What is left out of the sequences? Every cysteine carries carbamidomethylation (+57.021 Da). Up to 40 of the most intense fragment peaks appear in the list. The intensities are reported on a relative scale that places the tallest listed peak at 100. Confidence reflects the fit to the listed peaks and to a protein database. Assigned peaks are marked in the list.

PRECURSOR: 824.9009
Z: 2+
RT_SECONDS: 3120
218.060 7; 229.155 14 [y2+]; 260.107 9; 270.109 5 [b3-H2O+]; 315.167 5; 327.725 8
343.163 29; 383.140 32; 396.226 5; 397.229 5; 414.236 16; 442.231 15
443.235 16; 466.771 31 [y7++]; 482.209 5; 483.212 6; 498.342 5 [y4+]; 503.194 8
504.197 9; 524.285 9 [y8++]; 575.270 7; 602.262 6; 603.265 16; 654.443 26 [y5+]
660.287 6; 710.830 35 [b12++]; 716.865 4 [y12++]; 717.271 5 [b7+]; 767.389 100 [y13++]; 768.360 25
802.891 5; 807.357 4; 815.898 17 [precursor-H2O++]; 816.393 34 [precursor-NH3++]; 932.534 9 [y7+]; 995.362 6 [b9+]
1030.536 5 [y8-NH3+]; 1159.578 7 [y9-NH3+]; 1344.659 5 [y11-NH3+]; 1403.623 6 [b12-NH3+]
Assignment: DTAGQEDYDRLRPL
Confidence: 99%
Chemical formula: C69H109N21O26
Explained intensity: 57%
Bonds covered: 7 of 13
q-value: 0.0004
Order not shown by the fragments: A3-E6, Y8-D9, L11-R12, P13-L14

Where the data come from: The sample comes from Homo sapiens. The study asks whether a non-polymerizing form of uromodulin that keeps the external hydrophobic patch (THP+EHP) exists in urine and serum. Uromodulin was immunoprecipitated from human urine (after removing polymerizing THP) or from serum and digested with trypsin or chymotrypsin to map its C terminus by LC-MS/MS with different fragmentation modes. Conditions of this sample: method: Orbitrap Fusion Lumos, chymotrypsin digest, EThcD. Protease: chymotrypsin. Peptide fragmentation: HCD.